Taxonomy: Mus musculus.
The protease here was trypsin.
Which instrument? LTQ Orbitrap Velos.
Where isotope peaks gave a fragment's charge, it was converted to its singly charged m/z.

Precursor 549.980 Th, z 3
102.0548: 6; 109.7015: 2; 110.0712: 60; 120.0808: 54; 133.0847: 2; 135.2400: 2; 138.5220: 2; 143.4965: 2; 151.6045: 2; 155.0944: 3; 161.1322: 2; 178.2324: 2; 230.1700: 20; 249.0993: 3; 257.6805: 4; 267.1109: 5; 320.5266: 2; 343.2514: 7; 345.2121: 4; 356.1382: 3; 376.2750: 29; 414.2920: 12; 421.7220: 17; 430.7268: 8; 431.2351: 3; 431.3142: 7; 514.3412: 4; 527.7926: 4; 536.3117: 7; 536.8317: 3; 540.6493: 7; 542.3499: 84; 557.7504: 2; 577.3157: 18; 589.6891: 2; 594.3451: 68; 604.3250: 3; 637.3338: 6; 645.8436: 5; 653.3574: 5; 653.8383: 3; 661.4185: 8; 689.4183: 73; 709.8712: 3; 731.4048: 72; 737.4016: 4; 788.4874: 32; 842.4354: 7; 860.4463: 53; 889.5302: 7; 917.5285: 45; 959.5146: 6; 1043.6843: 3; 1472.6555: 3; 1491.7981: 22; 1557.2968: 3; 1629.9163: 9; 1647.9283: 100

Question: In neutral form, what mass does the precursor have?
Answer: 1646.918 Da, which is the difference m/z − 1.00728 multiplied by 3.

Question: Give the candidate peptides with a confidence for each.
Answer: (tmt)-LAQFVEHW(diox)K(tmt)
Match confidence: 0.90

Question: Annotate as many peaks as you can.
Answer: Imm-E at 102.0548; Imm-H at 110.0712; Imm-F at 120.0808; cleaved tag at 230.1700; EH-H2O internal at 249.0993; EH internal at 267.1109; b1 at 343.2514; HW(diox) internal at 356.1382; y1 at 376.2750; b2 at 414.2920; y4-H2O^2 at 421.7220; y4^2 at 430.7268; b7^2 at 527.7926; b3 at 542.3499; y2-NH3 at 577.3157; y2 at 594.3451; a4 at 661.4185; b4 at 689.4183; y3 at 731.4048; b5 at 788.4874; y4-H2O at 842.4354; y4 at 860.4463; a6 at 889.5302; b6 at 917.5285; y5 at 959.5146; prec at 1647.9283